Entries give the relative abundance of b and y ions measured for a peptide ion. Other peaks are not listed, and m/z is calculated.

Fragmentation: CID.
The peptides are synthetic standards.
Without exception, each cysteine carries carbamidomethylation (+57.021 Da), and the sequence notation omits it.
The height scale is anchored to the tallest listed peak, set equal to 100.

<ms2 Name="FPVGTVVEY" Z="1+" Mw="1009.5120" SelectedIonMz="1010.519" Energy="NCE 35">
<moz>311.1237 344.1969 401.2183 410.1922 502.2660 509.2606 601.3344 610.3083 667.3297 700.4028 766.3981 829.4454 863.4509</moz>
<i>2 4 4 5 10 2 66 2 8 53 7 100 13</i>
<ion>"y2" "b3" "b4" "y3" "b5" "y4" "b6" "y5" "y6" "b7" "y7" "b8" "y8"</ion>
</ms2>

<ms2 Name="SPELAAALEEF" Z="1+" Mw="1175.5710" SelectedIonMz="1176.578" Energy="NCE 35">
<moz>427.2187 498.2558 569.2930 640.3301 679.3297 750.3668 753.4141 863.4509 882.4567 992.4935 1011.4993</moz>
<i>1 2 14 24 2 4 40 2 64 3 100</i>
<ion>"b4" "b5" "b6" "b7" "y6" "y7" "b8" "y8" "b9" "y9" "b10"</ion>
</ms2>

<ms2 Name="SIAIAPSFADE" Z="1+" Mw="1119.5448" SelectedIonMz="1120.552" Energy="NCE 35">
<moz>385.2445 456.2816 481.1929 640.3665 665.2777 736.3148 787.4349 849.3989 858.4720 920.4360 973.4989</moz>
<i>1 2 2 2 100 50 12 12 13 15 24</i>
<ion>"b4" "b5" "y4" "b7" "y6" "y7" "b8" "y8" "b9" "y9" "b10"</ion>
</ms2>

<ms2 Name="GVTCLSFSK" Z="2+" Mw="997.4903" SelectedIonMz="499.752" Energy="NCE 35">
<moz>157.0972 234.1448 258.1448 381.2133 418.1755 421.7075 468.2453 471.2417 531.2595 581.3293 618.2916 741.3600 765.3600 842.4077 852.3920</moz>
<i>5 5 6 14 2 100 22 3 11 12 9 16 4 44 4</i>
<ion>"b2" "y2" "b3" "y3" "b4" "y7++" "y4" "y8++" "b5" "y5" "b6" "y6" "b7" "y7" "b8"</ion>
</ms2>

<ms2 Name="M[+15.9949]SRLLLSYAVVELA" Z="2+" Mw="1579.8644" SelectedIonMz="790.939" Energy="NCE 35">
<moz>332.1816 431.2500 526.2839 530.3184 575.8181 601.3555 617.3439 625.3523 673.9058 689.8736 730.4280 746.4156 764.4189 817.4600 851.4509 980.5234 1051.5604 1150.6289 1249.6973 1378.7399</moz>
<i>2 3 3 1 17 2 4 21 5 100 5 55 2 3 2 3 6 16 12 3</i>
<ion>"y3" "y4" "b9++" "y5" "b10++" "y6" "b5" "b11++" "y12++" "b12++" "b6" "b13++" "y7" "b7" "y8" "b8" "b9" "b10" "b11" "b12"</ion>
</ms2>

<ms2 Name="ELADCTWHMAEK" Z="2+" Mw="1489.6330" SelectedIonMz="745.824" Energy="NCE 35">
<moz>243.1339 276.1554 347.1925 429.1980 451.7131 478.2330 531.7284 572.7311 589.2286 608.2497 615.2919 624.7604 672.7710 681.3025 690.2763 801.3712 876.3557 902.4189 1013.4146 1062.4496 1144.4551 1177.4764 1215.4922 1248.5135 1344.5348</moz>
<i>4 6 19 5 1 37 37 2 32 2 52 100 7 29 3 33 5 34 22 41 15 29 13 23 18</i>
<ion>"b2" "y2" "y3" "b4" "y7++" "y4" "y8++" "b9++" "b5" "b10++" "y5" "y10++" "b11++" "y11++" "b6" "y6" "b7" "y7" "b8" "y8" "b9" "y9" "b10" "y10" "b11"</ion>
</ms2>